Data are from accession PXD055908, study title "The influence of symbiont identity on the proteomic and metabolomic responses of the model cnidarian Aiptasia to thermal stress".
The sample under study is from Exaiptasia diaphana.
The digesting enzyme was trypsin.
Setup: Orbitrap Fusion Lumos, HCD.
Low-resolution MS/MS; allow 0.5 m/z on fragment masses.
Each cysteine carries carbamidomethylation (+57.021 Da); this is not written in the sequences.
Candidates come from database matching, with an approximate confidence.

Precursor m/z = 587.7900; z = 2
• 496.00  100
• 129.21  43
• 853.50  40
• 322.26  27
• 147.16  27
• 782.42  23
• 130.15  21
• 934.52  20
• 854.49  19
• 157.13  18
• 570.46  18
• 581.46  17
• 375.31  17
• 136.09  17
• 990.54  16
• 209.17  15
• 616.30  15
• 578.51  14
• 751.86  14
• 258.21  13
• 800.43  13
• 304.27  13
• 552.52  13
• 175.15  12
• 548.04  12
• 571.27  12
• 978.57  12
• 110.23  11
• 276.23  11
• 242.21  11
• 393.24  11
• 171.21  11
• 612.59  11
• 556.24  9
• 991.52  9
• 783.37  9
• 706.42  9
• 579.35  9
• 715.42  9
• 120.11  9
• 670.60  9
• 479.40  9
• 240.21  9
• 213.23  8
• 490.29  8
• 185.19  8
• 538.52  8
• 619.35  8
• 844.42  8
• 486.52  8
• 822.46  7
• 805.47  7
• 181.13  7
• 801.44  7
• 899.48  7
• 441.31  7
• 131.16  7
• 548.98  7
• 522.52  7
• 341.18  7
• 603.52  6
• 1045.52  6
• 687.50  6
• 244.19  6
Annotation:
* 147.16 = y1
* 276.23 = y2
* 490.29 = y4
* 619.35 = y5
* 782.42 = y6
* 853.50 = y7
* 990.54 = y8
* 496.00 = y8²⁺
* 552.52 = y9²⁺
* 185.19 = b2
* 322.26 = b3
* 393.24 = b4
* 556.24 = b5
* 800.43 = b7
* 899.48 = b8
* 129.21 = y1-H2O
* 258.21 = y2-H2O
* 304.27 = b3-H2O
* 157.13 = a2
* 375.31 = y3 or b4-H2O
* 110.23 = imm H
* 136.09 = imm Y
* 783.37 = y6 13C
* 801.44 = b7 13C
* 854.49 = y7 13C
* 991.52 = y8 13C
Assignment: AIHAYEDVEK (prob. 0.99)
Mods: none | Formula: C52H79N13O18 | Mass error: -1.0 ppm | Share of listed intensity explained: 56% | Bonds covered: 9 of 9 | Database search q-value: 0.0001 | Protein: Large ribosomal subunit protein uL4 C-terminal domain-containing protein (A0A913Y4R5) | Observed mass: 1173.565 Da | Order not fixed by the main ion series: none